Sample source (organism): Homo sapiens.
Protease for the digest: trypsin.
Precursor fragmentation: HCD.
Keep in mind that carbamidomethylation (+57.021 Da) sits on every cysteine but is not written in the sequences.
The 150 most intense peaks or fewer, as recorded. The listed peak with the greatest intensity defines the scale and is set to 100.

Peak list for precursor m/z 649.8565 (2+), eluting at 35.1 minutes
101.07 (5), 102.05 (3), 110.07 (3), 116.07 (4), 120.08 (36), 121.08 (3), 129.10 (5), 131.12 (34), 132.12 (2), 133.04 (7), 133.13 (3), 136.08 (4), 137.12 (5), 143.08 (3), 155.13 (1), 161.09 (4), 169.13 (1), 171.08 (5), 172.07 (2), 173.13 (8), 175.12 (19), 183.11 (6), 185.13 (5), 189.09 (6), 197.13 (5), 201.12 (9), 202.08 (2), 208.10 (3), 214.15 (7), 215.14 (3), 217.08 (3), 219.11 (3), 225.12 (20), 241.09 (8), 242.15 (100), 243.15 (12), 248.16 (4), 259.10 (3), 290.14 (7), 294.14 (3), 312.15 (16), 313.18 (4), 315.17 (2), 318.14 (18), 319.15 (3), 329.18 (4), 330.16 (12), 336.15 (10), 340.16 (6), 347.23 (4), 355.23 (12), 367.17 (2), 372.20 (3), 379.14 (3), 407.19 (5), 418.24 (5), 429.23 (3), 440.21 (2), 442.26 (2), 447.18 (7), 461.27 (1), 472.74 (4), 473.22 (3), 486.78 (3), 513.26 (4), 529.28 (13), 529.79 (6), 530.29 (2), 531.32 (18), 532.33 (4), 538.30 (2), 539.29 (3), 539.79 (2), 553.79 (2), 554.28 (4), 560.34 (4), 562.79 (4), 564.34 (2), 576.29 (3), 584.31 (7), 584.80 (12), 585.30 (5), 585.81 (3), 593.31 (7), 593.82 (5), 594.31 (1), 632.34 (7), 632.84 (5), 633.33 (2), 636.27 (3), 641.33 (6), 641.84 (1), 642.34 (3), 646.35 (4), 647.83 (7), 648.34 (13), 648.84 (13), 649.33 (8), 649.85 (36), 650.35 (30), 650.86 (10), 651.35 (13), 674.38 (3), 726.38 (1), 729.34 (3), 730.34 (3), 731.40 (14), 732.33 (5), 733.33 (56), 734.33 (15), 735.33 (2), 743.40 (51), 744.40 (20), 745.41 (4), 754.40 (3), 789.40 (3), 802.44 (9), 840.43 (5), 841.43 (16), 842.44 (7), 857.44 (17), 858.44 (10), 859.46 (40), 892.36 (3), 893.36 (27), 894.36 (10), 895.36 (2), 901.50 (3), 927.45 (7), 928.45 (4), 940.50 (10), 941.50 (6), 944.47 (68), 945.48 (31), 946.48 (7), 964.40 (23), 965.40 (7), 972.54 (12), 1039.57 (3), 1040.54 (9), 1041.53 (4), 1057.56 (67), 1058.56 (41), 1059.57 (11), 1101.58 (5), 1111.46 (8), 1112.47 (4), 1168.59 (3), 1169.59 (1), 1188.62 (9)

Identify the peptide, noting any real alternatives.
* LQISNPDLKDR 99%

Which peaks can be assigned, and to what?
b2 242.15
y8 944.47
y9 1057.56
y6 743.40
y9+i 1058.56
precursor^2 649.85
y8+i 945.48
precursor^2+i 650.35
b2-17 225.12
y6+i 744.40
y1 175.12
y4 531.32
y7 857.44
precursor^2+3i 651.35
y9^2 529.28
b3 355.23
b2+i 243.15
y10-17^2 584.80
y9+2i 1059.57
precursor^2+2i 650.86
y7+i 858.44
int IS 201.12
int IS-28 173.13
y8-17 927.45
a2 214.15
y8+2i 946.48
y2 290.14
y10-18^2 584.31
y10^2 593.31
y9^2+i 529.79
int IS-18 183.11
y3 418.24
y10^2+i 593.82
imm(Q) 101.07
y5 646.35
b10^2 562.79
b10-17^2 554.28
int QIS 329.18
y8^2 472.74
y8-17+i 928.45
y4+i 532.33
y6+2i 745.41
y7^2 429.23
y10-17 1168.59
y6^2 372.20
b4 442.26
b5-18 538.30
b10-18^2 553.79
int NPDL 440.21
y5-17^2 315.17
int SN 202.08
y10-17+i 1169.59
y6-17 726.38

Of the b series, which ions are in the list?
b2, b3, b4 and b10.

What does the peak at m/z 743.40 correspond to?
m/z 743.40 is identified as y6, representing the last 6 residues (PDLKDR), charge 1+.